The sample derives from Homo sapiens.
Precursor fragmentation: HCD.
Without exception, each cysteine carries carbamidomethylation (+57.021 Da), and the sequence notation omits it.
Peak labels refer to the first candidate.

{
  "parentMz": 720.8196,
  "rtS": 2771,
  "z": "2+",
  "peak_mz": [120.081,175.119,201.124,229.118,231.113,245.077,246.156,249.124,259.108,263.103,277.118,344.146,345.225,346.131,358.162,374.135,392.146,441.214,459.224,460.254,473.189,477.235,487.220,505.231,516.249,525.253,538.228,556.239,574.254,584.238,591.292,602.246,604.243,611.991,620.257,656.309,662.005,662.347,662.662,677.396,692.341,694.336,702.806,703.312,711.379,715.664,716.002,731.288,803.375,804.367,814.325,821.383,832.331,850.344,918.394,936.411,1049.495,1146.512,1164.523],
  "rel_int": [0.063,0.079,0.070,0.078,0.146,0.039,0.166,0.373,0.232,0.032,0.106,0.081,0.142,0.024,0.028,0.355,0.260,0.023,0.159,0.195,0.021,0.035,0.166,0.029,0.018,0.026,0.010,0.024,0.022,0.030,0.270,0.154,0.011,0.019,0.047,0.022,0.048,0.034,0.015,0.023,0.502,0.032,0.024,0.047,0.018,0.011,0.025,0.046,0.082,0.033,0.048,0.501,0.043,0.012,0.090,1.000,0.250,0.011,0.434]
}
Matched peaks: y8 936.411; y6 692.341; y7 821.383; y10 1164.523; a2 249.124; b3-H2O 374.135; y5 591.292; b3 392.146; y9 1049.495; b2-H2O 259.108; y4 460.254; y2 246.156; b4-H2O 487.220; b5-H2O 602.246; y3 345.225; b2 277.118; y8-H2O 918.394; y7-H2O 803.375; int DLD 344.146; y1 175.119; int DL 229.118; int DL-CO 201.124; imm F 120.081; b5 620.257; b6-H2O 731.288; b7-H2O 832.331; int DE 245.077; a4 477.235; int FD 263.103; b4 505.231; int LDE 358.162; y9++ 525.253; y10-NH3++ 574.254; int DLDE 473.189; y9-H2O++ 516.249; b7 850.344; y10-H2O 1146.512
Proposed sequence: EFDLDETMDVAR
Confidence in the match: confident
Formula: C60H93N15O24S; Calculated mass: 1439.6239 Da; Error: +0.5 ppm; Backbone bonds with an ion: 10 of 11; Protein: Signal transducer and activator of transcription 5A (STAT5A, P42229); Residues: 751-762; Measured neutral mass: 1439.625 Da; Residues the ladder does not order: E1-F2